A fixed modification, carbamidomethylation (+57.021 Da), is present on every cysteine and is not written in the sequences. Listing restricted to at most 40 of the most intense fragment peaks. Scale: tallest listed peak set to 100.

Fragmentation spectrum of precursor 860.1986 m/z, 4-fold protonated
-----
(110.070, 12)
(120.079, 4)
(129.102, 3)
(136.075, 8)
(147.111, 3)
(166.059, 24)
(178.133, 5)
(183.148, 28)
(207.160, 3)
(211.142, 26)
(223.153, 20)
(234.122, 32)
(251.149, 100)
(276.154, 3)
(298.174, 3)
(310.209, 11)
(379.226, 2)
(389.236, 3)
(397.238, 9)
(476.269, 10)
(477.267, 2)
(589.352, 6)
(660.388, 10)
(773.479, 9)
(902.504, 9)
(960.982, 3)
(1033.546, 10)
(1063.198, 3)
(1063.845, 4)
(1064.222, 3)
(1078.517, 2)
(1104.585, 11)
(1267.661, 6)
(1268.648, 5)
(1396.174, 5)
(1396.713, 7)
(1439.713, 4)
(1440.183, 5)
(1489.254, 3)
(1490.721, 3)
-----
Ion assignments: 147.111 y1; 276.154 y2; 389.236 y3; 476.269 y4; 589.352 y5; 660.388 y6; 773.479 y7; 902.504 y8; 1033.546 y9; 1104.585 y10; 1267.661 y11; 1396.174 y25²⁺; 1439.713 y26²⁺; 1489.254 y27²⁺; 1063.198 y29³⁺; 251.149 b2; 1268.648 b23²⁺; 129.102 y1-H2O; 223.153 a2; 183.148 int. PI-CO; 211.142 int. PI; 298.174 int. SPI; 310.209 int. PIV; 110.070 Imm-H; 120.079 Imm-F; 136.075 Imm-Y
Sequence: LHPIVSPISEFEHAEKGDALYAMELALSLEK
Certainty: firm
Theoretical neutral mass: 3436.7588 Da; Error: +1.9 ppm; Intensity explained: 75%; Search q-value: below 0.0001; Neutral mass: 3436.765 Da; Order not shown by the fragments: L1-H2, P3-I4, P7-L20

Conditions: The sample derives from Arabidopsis thaliana. Recorded for this sample: strain: Col-0; material: seedling nuclei; time: 15-day-old seedlings; medium: MS medium with 1% sucrose; extract: nuclear protein extract. Proteins were cut into peptides with trypsin. Spectra from Q Exactive Plus.